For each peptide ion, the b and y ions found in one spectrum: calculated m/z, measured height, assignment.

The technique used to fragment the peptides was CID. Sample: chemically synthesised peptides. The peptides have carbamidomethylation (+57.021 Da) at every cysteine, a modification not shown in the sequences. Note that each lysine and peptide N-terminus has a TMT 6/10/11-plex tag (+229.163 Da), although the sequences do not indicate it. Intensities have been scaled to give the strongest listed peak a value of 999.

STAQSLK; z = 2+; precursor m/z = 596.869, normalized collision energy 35
317.20 360 b1
376.28 999 y1
388.25 50 y5++
418.25 400 b2
438.77 20 y6++
489.36 929 y2
576.39 819 y3
617.35 490 b4
704.45 899 y4
775.49 559 y5
817.46 549 b6
876.54 619 y6

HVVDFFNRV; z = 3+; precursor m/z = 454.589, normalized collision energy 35
184.12 10 b1++
233.65 130 b2++
268.15 50 y4++
274.19 10 y2
283.19 470 b3++
340.70 999 b4++
341.69 200 y5++
367.23 470 b1
388.23 310 y3
399.20 60 y6++
414.23 250 b5++
448.73 80 y7++
466.30 739 b2
487.77 40 b6++
498.27 20 y8++
535.30 569 y4
565.37 160 b3
622.84 20 b8++
680.39 260 b4
682.37 380 y5
797.39 849 y6
827.46 40 b5
896.46 40 y7

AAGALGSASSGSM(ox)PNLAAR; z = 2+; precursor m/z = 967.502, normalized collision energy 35
301.21 190 b1
317.19 90 y3
372.24 280 b2
429.27 350 b3
430.28 130 y4
500.30 919 b4
510.25 30 y10++
544.32 20 y5
553.77 20 y11++
589.29 20 y12++
613.39 999 b5
632.80 30 y13++
641.37 819 y6
670.41 470 b6
717.85 20 y15++
757.44 490 b7
781.88 20 y17++
788.41 120 y7
817.40 50 y18++
828.48 629 b8
875.44 140 y8
915.51 480 b9
932.46 260 y9
1002.54 250 b10
1019.49 270 y10
1059.56 160 b11
1106.53 380 y11
1146.60 300 b12
1177.56 320 y12
1264.59 300 y13
1293.63 509 b13
1321.62 869 y14
1434.70 340 y15
1504.73 50 b15
1505.74 160 y16
1562.76 270 y17
1617.81 120 b16
1633.80 320 y18
1688.85 100 b17
1759.88 190 b18

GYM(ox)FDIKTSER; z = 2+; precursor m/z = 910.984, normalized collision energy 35
287.19 20 b1
391.19 30 y3
450.26 50 b2
481.80 90 y6++
492.24 50 y4
597.29 20 b3
744.36 30 b4
767.89 20 y10++
823.93 80 b10++
849.50 190 y5
859.39 509 b5
962.58 999 y6
972.47 30 b6
1077.61 50 y7
1224.68 90 y8
1329.73 30 b7
1371.71 20 y9
1430.78 10 b8
1534.78 10 y10
1646.85 120 b10

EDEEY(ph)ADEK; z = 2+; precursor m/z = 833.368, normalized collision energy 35
346.19 10 y4++
359.21 110 b1
376.28 310 y1
467.71 10 y5++
474.24 619 b2
505.32 999 y2
532.23 10 y6++
596.75 10 y7++
603.28 190 b3
620.35 100 y3
654.27 30 y8++
691.38 120 y4
732.32 220 b4
934.41 90 y5
975.35 80 b5
1046.39 120 b6
1063.45 120 y6
1161.42 789 b7
1192.50 40 y7
1290.46 150 b8
1307.52 110 y8

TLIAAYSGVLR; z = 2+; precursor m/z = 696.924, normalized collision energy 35
288.20 30 y2
331.22 370 b1
387.27 10 y3
444.30 659 b2
531.32 130 y5
557.39 619 b3
628.42 629 b4
699.46 290 b5
765.43 400 y7
836.46 999 y8
862.52 210 b6
949.55 749 y9
1006.58 230 b8
1062.63 500 y10
1105.65 260 b9
1218.73 160 b10

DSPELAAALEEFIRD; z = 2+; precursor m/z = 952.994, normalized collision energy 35
345.20 624 b1
432.23 83 b2
496.76 14 y8++
529.28 42 b3
532.27 28 y9++
550.30 111 y4
624.34 28 y11++
658.32 97 b4
679.34 111 y5
737.38 42 y13++
771.41 180 b5
780.90 97 y14++
808.38 83 y6
842.45 208 b6
886.48 819 b14++
913.48 236 b7
921.47 472 y7
984.52 139 b8
992.50 83 y8
1063.54 153 y9
1097.60 97 b9
1134.58 139 y10
1226.65 111 b10
1247.66 125 y11
1355.69 83 b11
1376.71 42 y12
1473.76 166 y13
1502.76 42 b12
1560.79 999 y14

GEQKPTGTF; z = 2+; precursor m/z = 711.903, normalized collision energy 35
267.13 10 y2
287.19 60 b1
416.23 290 b2
425.20 10 y4
440.26 20 y6++
451.28 490 b4++
499.81 90 b5++
504.29 80 y7++
522.26 260 y5
544.29 170 b3
550.33 400 b6++
568.81 20 y8++
578.84 340 b7++
629.36 999 b8++
879.51 180 y6
901.55 440 b4
1007.57 180 y7
1099.65 20 b6
1136.61 60 y8
1156.67 10 b7

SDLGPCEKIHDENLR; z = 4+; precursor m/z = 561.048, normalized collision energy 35
175.12 30 y1
288.20 20 y2
317.20 20 b1
392.19 380 y6++
402.25 90 y3
418.58 90 y8+++
432.23 569 b2
448.73 50 y7++
461.59 50 y9+++
514.93 30 y10+++
531.29 370 y4
532.63 180 b10+++
545.31 340 b3
547.29 799 y11+++
566.29 20 y12+++
570.97 170 b11+++
602.33 999 b4
603.99 350 y13+++
613.98 140 b12+++
627.36 260 y8++
642.33 80 y14+++
646.32 799 y5
652.00 250 b13+++
673.36 899 b8++
689.69 170 b14+++
691.88 300 y9++
699.39 20 b5
729.90 829 b9++
771.90 300 y10++
783.37 589 y6
798.43 20 b10++
820.42 260 y11++
848.94 90 y12++
859.42 40 b6
896.46 110 y7
905.48 10 y13++
988.46 40 b7

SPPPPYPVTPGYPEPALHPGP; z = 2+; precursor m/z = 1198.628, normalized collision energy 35
414.26 70 b2
591.32 50 y6
616.31 10 y12++
666.83 10 y13++
688.38 50 y7
705.41 20 b5
716.37 10 y14++
764.89 10 y15++
817.42 70 y8
868.48 30 b6
894.95 50 y17++
914.47 30 y9
943.48 80 y18++
965.53 150 b7
992.00 240 y19++
1040.53 320 y20++
1064.06 60 b18++
1064.60 40 b8
1077.54 20 y10
1112.59 999 b19++
1134.56 370 y11
1141.10 30 b20++
1165.65 160 b9
1231.61 10 y12
1262.70 280 b10
1431.73 50 y14
1482.78 30 b12
1528.78 20 y15
1579.84 180 b13
1691.84 20 y16
1708.88 20 b14
1788.90 40 y17
1805.93 110 b15
1885.95 40 y18
1983.00 120 y19

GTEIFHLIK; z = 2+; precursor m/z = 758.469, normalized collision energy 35
287.19 58 b1
370.26 19 y4++
376.28 999 y1
388.24 96 b2
443.79 58 y5++
457.75 211 b6++
489.36 960 y2
500.33 38 y6++
514.29 115 b7++
517.28 884 b3
570.83 58 b8++
602.44 864 y3
615.38 38 y8++
630.37 711 b4
739.50 692 y4
777.43 672 b5
886.57 845 y5
914.49 711 b6
999.66 423 y6
1027.58 653 b7
1128.70 96 y7
1140.66 577 b8
1229.75 38 y8

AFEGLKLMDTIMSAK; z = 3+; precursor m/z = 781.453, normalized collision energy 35
301.21 20 b1
376.28 120 y1
447.31 60 y2
448.28 30 b2
497.78 20 y7++
534.34 130 y3
552.84 100 b6++
577.32 70 b3
609.39 130 b7++
634.34 30 b4
665.39 210 y4
674.91 130 b8++
732.42 999 b9++
747.42 60 b5
798.47 30 y10++
839.49 220 b11++
855.01 20 y11++
879.52 340 y6
883.52 120 y12++
905.01 120 b12++
948.04 20 y13++
948.52 100 b13++
984.04 30 b14++
994.54 80 y7
1021.58 90 y14++
1125.58 40 y8
1238.67 30 y9